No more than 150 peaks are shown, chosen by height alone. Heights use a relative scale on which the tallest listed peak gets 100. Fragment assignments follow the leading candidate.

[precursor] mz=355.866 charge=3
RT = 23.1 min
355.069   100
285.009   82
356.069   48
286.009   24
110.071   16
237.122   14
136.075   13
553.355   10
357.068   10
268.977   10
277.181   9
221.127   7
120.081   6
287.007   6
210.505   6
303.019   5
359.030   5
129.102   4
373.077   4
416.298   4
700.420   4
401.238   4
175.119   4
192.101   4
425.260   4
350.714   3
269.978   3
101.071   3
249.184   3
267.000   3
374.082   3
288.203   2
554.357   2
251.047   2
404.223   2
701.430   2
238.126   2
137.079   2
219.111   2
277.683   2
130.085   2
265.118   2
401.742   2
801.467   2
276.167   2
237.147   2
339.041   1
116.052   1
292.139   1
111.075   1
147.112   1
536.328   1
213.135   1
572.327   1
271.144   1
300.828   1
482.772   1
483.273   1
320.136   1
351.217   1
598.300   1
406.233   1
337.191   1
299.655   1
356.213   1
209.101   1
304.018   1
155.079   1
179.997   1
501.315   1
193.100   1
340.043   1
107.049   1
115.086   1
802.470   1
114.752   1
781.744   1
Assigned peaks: 147.112 y_1 +K | 416.298 y_3 +LR | 553.355 y_4 +H | 277.181 y_4^2+ | 700.420 y_5 +F | 350.714 y_5^2+ | 801.467 y_6 +T | 401.238 y_6^2+ | 482.772 y_7^2+ +Y | 265.118 b_2 +TY | 129.102 y_1-18 | 130.085 y_1-17 | 536.328 y_4-17 | 237.122 a_2 | 110.071 Imm-H | 120.081 Imm-F | 136.075 Imm-Y | 111.075 Imm-H iso1 | 137.079 Imm-Y iso1 | 238.126 a_2 iso1 | 277.683 y_4^2+ iso1 | 351.217 y_5^2+ iso1 | 401.742 y_6^2+ iso1 | 483.273 y_7^2+ iso1 | 554.357 y_4 iso1 | 802.470 y_6 iso1
Peptide call: TYTFHLRK, high
Monoisotopic mass: 1064.5767 Da | Bond coverage: 6 of 7 | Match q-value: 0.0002 | Order not fixed by the main ion series: L6-R7

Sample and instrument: Enzyme used for proteolysis: trypsin. Note that the instrument was Q Exactive HF.